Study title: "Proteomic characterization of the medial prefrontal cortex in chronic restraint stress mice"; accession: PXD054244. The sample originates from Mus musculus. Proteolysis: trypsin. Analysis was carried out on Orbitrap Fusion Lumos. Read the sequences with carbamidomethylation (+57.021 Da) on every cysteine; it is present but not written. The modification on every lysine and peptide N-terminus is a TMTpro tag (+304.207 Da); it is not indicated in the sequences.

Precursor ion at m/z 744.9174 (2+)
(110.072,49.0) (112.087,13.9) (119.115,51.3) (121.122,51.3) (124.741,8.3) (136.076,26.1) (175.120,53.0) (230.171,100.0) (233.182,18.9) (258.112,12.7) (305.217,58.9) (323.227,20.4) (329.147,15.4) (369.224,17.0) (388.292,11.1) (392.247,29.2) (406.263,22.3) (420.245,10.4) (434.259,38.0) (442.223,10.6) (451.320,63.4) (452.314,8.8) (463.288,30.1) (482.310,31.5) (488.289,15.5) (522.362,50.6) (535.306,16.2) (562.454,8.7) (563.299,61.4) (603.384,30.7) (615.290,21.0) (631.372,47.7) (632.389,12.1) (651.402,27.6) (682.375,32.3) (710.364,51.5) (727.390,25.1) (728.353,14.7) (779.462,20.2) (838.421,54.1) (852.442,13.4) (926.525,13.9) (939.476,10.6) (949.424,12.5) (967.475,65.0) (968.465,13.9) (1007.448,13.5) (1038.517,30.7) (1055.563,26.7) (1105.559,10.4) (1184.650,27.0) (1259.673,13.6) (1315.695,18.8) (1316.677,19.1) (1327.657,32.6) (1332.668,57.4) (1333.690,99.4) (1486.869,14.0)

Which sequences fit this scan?
EEFQEAK (0.99)

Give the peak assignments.
305.217: intact tag, 329.147: int QEA, 406.263: a1, 434.259: b1, 451.320: y1, 522.362: y2, 535.306: a2, 563.299: b2, 651.402: y3, 682.375: a3, 710.364: b3, 779.462: y4, 838.421: b4, 926.525: y5, 939.476: a5, 967.475: b5, 1038.517: b6, 1055.563: y6

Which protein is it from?
alpha-1,2-Mannosidase (Man1c1, Q6NXK9), residues 229 to 235.

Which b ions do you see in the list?
b1, b2, b3, b4, b5 and b6.

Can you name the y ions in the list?
y1, y2, y3, y4, y5 and y6.